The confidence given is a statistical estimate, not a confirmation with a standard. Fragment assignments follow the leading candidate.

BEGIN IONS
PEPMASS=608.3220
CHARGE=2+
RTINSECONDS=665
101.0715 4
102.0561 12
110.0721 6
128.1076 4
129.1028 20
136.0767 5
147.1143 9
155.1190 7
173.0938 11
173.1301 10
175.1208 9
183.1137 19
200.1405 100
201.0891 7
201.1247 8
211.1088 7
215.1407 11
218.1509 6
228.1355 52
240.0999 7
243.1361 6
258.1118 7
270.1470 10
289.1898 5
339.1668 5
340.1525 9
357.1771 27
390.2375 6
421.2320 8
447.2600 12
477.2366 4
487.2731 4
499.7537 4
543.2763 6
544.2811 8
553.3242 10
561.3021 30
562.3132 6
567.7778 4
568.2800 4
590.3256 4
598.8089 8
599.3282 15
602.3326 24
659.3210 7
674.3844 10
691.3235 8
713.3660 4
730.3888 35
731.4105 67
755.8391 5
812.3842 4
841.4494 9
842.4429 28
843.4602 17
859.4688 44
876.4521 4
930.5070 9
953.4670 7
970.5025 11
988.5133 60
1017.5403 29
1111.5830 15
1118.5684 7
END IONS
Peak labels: 101.0715 imm(Q); 102.0561 imm(E); 129.1028 y1-H2O; 147.1143 y1; 173.0938 int TA; 200.1405 a2; 201.1247 y2-NH3; 211.1088 b2-NH3; 215.1407 int LE-CO; 218.1509 y2; 228.1355 b2; 240.0999 int EQ-H2O; 243.1361 int LE; 258.1118 int EQ; 289.1898 y3; 339.1668 b3-H2O; 340.1525 b3-NH3; 357.1771 b3; 390.2375 y4; 421.2320 y9-H2O^2; 447.2600 y5; 544.2811 y6-NH3; 561.3021 y6; 674.3844 y7; 731.4105 y8; 841.4494 y9-H2O; 842.4429 y9-NH3; 859.4688 y9; 970.5025 y10-H2O; 988.5133 y10
Top hit: NLEQGINGTAAK (confidence 0.99)
Mods: none
Elemental formula: C50H86N16O19
Calculated mass: 1214.6255 Da
Matched intensity: 65%
Backbone bonds with an ion: 10 of 11
Neutral mass: 1214.629 Da
Peptide ends: one end was not made by the enzyme
Residues the ladder does not order: N1-L2

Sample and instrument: Species sampled: Acididesulfobacillus acetoxydans. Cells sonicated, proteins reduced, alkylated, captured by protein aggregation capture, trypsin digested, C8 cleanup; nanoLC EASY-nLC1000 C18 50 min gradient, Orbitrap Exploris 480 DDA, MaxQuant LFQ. The sample: strain: DSM 29876; material: cells; medium: anoxic basal medium with glycerol and yeast extract; time: mid-exponential phase; treatment: nitrate as electron acceptor (20 mM nitrate). Enzyme: trypsin. Note that the data were acquired on Orbitrap Exploris 480 with HCD fragmentation.